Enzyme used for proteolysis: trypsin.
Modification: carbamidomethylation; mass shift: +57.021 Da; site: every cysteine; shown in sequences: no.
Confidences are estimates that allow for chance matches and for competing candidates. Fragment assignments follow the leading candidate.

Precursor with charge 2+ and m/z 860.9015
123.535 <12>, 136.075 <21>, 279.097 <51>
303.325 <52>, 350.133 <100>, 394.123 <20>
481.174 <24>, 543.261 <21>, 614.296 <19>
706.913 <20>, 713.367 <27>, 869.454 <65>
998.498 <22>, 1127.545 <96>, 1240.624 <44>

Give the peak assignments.
543.26 (y5), 614.30 (y6 +A), 713.37 (y7 +V), 869.45 (y9 +GV), 998.50 (y10 +E), 1127.55 (y11 +E), 1240.62 (y12 +I), 279.10 (b2 +YD), 350.13 (b3 +A), 481.17 (b4 +M), 136.08 (immonium Y)

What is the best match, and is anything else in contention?
YDAMIEEGVVAGHSSR
Confidence: firm, 99%

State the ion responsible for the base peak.
Identity of m/z 350.133: b3 - the first 3 residues (YDA), charge 1+.

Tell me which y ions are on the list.
y5, y6, y7, y9, y10, y11 and y12.

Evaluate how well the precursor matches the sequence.
Error -0.1 ppm vs. calculated m/z 860.9016.